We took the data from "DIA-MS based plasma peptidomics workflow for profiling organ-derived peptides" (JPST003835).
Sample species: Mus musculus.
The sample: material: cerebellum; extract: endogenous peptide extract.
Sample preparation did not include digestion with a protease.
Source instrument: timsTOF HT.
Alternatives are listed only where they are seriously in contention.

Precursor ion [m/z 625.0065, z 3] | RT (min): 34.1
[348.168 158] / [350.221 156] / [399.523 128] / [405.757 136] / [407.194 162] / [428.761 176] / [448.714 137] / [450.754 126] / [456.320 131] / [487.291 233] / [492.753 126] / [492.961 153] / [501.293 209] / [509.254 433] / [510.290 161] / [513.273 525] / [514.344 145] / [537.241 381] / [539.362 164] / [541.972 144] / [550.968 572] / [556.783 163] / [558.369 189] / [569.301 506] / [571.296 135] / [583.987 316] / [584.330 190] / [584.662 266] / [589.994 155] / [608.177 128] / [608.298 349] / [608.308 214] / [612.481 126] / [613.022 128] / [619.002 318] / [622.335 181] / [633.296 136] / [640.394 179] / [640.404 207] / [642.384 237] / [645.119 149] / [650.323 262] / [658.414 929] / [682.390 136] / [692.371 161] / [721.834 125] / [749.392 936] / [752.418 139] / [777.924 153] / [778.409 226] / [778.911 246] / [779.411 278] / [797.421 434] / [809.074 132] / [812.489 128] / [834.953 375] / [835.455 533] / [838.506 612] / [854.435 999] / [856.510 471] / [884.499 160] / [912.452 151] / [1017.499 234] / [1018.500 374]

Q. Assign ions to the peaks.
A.
569.301,y5
682.390,y6 +L
797.421,y7 +D
854.435,y8 +G
1017.499,y9 +Y
509.254,y9^2
608.308,y11^2 +PT
456.320,b4
658.414,b6 +TT
856.510,b8 +PT
428.761,b8^2
510.290,b9^2 +Y
778.409,b14^2
834.953,b15^2 +L
884.499,b16^2 +V
779.411,y7-18
650.323,y12-17^2
539.362,b5-18
640.404,b6-18
838.506,b8-18
501.293,b9-18^2
619.002,precursor-18^3
350.221,int HLV
778.911,b14^2 isotope
835.455,b15^2 isotope

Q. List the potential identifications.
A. TLKLTTPTYGDLNHLVS
Chance of being right: 0.99

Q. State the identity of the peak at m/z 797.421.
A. Peak m/z 797.421 -> y7: the last 7 residues (DLNHLVS), charge 1+.

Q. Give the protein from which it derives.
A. Tubulin beta-4A chain (Tubb4a, Q9D6F9), residues 214 to 230 (shared; other genes: 5).

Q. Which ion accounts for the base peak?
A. Peak at m/z 854.435, assigned y8: the last 8 residues (GDLNHLVS), charge 1+.